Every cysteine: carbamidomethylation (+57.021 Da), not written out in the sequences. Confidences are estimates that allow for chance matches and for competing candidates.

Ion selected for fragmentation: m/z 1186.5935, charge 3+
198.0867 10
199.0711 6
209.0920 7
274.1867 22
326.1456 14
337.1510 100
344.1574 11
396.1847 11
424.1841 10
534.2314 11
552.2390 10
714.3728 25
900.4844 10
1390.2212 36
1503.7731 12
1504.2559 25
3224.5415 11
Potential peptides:
1. [-17.0265]-QPQSQPMPVEEQVVSIFLGTGGHLDSVPVEDVR, probability 0.60
Fragment assignments:
337.1510 → b3
714.3728 → y6
1504.2559 → y28^2 iso1
274.1867 → y2
326.1456 → int(QSQ-18)
1503.7731 → y28^2
344.1574 → int(QSQ)
396.1847 → a4
534.2314 → b5-18
424.1841 → b4
552.2390 → b5
900.4844 → y8
209.0920 → b2

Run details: Taxonomy: Mycobacterium tuberculosis TBR27. Sample conditions: material: inner membrane domain fraction; medium: Middlebrook 7H9 with OADC. The proteins were cleaved with trypsin. MS/MS acquired on Q Exactive.